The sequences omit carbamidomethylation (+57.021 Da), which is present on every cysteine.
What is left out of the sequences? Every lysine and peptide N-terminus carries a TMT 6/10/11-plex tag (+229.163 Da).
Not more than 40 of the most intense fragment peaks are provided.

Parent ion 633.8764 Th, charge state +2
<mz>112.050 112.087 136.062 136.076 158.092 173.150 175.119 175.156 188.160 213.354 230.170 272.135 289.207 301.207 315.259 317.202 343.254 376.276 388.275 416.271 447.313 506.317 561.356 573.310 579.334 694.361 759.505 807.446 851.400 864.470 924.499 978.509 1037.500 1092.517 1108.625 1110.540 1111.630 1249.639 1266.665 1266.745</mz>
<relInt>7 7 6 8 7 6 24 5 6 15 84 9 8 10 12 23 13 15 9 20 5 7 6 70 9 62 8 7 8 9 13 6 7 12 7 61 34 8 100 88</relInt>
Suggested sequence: AINEAYK, about even; alternatively IYEANAK, less likely
Peak labels for the leading candidate:
| m/z | ion |
|---|---|
| 136.076 | immonium Y |
| 230.170 | whole tag |
| 301.207 | b1 |
| 376.276 | y1 |
| 1266.745 | p |

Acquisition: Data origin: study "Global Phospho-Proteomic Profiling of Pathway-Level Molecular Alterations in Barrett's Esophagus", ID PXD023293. Species of origin: Homo sapiens. Sample details: material: esophageal biopsy; multiplexed: Barrett's esophagus, paired adjacent normal and non-Barrett's control biopsies. Digestion was done with trypsin. Instrument used: Q Exactive HF-X. Note that fragments of known charge are reported as if singly charged.